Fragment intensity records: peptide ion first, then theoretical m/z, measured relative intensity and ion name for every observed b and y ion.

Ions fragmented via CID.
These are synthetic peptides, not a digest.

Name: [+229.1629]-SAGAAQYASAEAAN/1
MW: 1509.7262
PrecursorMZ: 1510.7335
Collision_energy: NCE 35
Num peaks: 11
445.261 4 b3
516.298 12 b4
587.335 16 b5
715.394 43 b6
878.457 49 b7
949.494 60 b8
1036.526 39 b9
1107.563 34 b10
1236.606 100 b11
1307.643 96 b12
1378.680 99 b13

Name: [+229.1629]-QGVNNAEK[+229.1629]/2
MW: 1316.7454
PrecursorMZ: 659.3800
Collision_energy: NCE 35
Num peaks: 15
358.229 42 b1
376.276 61 y1
415.250 33 b2
480.769 1 y7 2+
505.318 35 y2
514.319 40 b3
576.355 21 y3
628.362 44 b4
690.398 26 y4
742.405 32 b5
804.441 71 y5
813.442 27 b6
903.510 18 y6
942.484 59 b7
960.531 100 y7

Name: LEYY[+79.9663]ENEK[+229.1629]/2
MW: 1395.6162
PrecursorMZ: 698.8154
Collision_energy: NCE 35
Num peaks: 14
243.134 7 b2
374.706 1 y4 2+
376.276 41 y1
406.197 5 b3
505.318 18 y2
577.752 100 y6 2+
619.361 28 y3
649.227 15 b4
748.404 19 y4
778.270 10 b5
892.312 5 b6
991.434 12 y5
1021.355 5 b7
1154.497 7 y6